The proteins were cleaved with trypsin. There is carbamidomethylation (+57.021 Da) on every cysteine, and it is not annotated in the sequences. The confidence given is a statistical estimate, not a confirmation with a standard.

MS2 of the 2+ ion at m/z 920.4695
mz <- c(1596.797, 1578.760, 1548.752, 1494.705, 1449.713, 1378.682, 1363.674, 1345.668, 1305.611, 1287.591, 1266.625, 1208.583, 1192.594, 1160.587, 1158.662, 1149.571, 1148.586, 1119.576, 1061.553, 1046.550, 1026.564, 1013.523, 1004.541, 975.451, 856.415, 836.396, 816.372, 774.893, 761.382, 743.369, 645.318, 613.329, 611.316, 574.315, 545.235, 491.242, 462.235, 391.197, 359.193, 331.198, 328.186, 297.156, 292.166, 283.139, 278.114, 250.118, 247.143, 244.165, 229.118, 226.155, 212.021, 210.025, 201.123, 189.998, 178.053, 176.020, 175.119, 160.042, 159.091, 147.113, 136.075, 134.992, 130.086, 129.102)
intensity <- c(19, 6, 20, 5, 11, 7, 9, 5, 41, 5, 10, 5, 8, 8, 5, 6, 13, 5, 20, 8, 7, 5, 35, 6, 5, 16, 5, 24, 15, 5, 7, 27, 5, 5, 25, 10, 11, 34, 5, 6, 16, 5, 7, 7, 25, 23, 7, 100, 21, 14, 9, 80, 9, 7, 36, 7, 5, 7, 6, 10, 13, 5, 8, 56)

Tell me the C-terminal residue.
The residue is lysine (K).

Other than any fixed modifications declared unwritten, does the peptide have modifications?
No, there is none to report.

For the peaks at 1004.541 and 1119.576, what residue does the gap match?
A residue mass of 115.027, that of aspartate (D), matches the observed gap of 115.035.

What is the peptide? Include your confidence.
KYPGGAFDPLGYSKDPK
Assignment confidence: confident
Runners-up: nothing close

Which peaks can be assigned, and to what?
147.11: y1
244.17: y2
359.19: y3
574.32: y5
1004.54: y9
1119.58: y10
1548.75: y15
774.89: y15^2
856.42: y16^2
292.17: b2
836.40: b8
1046.55: b10
1266.63: b12
1596.80: b15
129.10: y1-18
130.09: y1-17
226.16: y2-18
1578.76: b15-18
283.14: int PGGA
545.24: int PGGAFD
136.08: imm(Y)

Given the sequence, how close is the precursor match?
+2.3 ppm, based on a calculated m/z of 920.4674.

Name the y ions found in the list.
y1, y2, y3, y5, y9, y10, y15 and y16.

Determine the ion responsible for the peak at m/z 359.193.
Assignment for m/z 359.193: y3, i.e. the last 3 residues (DPK), charge 1+.

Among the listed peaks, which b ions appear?
b2, b8, b10, b12 and b15.